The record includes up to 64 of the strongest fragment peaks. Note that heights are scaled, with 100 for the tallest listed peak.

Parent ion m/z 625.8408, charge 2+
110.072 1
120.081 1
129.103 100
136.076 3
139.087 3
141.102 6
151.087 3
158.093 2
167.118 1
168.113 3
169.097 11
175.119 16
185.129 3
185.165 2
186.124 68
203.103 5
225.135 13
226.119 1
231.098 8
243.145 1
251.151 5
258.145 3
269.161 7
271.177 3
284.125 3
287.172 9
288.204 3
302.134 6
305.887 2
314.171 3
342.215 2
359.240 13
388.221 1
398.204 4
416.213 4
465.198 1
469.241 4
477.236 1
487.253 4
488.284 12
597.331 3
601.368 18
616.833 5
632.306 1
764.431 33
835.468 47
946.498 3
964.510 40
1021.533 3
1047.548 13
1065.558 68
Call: GKTEAYLEAIR
Assignment confidence: 0.99
Other candidates: none in contention
Modifications: none; Chemical formula: C55H91N15O18; Precursor mass error: +0.3 ppm; Explained intensity: 75%; Bonds covered: 10 of 10; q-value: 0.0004; Organism: Homo sapiens; Precursor neutral mass: 1249.667 Da; Order not shown by the fragments: none
Ion assignments: b(2) 186.124; y(9) 1065.558; y(7) 835.468; y(8) 964.510; y(6) 764.431; y(5) 601.368; y(1) 175.119; y(9)-H2O 1047.548; y(3) 359.240; y(4) 488.284; b(2)-NH3 169.097; b(3) 287.172; int(TE) 231.098; b(3)-H2O 269.161; int(TEA) 302.134; int(TE-CO) 203.103; precursor-H2O 2+ 616.833; b(4) 416.213; b(4)-H2O 398.204; b(5) 487.253; b(5)-H2O 469.241; y(2)-NH3 271.177; b(2)-H2O 168.113; y(10) 2+ 597.331; y(8)-H2O 946.498; y(2) 288.204; int(AI) 185.129; Imm-Y 136.076; int(LEA) 314.171; int(TEA-H2O) 284.125; y(3)-NH3 342.215; y(1)-NH3 158.093; b(6)-H2O 632.306; int(TEAY) 465.198; int(EAYL) 477.236; a(4) 388.221

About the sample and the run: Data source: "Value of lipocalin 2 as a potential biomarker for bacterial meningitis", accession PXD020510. Species: Homo sapiens. Recorded for this sample: material: cerebrospinal fluid. Proteins were digested with trypsin. The instrument was Q Exactive HF.